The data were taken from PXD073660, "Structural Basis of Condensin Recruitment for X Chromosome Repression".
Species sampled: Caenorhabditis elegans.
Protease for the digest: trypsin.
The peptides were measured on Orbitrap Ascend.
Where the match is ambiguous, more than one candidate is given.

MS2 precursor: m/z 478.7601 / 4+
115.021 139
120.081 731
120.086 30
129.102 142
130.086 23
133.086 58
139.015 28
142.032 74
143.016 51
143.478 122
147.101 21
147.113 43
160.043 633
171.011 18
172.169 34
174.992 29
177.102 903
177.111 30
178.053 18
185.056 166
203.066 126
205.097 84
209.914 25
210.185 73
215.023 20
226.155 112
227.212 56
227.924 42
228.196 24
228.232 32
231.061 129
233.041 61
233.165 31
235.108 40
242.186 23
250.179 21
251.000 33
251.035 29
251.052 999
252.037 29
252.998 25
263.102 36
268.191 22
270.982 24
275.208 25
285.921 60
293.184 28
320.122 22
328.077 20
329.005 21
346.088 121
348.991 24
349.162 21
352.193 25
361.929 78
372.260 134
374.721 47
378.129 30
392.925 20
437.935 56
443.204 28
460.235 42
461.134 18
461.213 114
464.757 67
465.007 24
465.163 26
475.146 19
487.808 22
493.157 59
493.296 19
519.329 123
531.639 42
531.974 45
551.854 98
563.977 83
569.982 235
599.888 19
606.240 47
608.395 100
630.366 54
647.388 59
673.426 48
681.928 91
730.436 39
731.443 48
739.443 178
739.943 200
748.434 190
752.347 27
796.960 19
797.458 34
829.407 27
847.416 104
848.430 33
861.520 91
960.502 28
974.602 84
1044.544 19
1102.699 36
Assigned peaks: 147.113 is y1+, 275.208 is y2+, 372.260 is y3+, 519.329 is y4+, 647.388 is y5+, 748.434 is y6+, 374.721 is y6++, 861.520 is y7+, 974.602 is y8+, 487.808 is y8++, 1102.699 is y9+, 551.854 is y9++, 608.395 is y10++, 681.928 is y11++, 739.443 is y12++, 493.296 is y12+++, 796.960 is y13++, 531.639 is y13+++, 569.982 is y14+++, 205.097 is b2+, 320.122 is b3+, 129.102 is y1-H2O+, 130.086 is y1-NH3+, 630.366 is y5-NH3+, 177.102 is a2+, 203.066 is int(DD-CO), 226.155 is int(PK), 231.061 is int(DD), 235.108 is int(FD-CO), 242.186 is int(IK), 263.102 is int(FD), 346.088 is int(DDD), 378.129 is int(FDD), 493.157 is int(FDDD), 120.081 is imm. F, 531.974 is y13+++ isotope, 739.943 is y12++ isotope, 797.458 is y13++ isotope
Putative peptide: GFDDDFIKLLTQFPKK [0.99]
PTMs: none
Chemical formula: C91H138N20O25
Calculated monoisotopic mass: 1911.0142 Da
Precursor error: -1.5 ppm
Intensity explained: 52%
Bonds covered: 14 of 15
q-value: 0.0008
From protein: Zinc finger protein sdc-3 (sdc-3, P34706)
Residues: 1864-1879
Neutral mass: 1911.011 Da
Residues the ladder does not order: G1-F2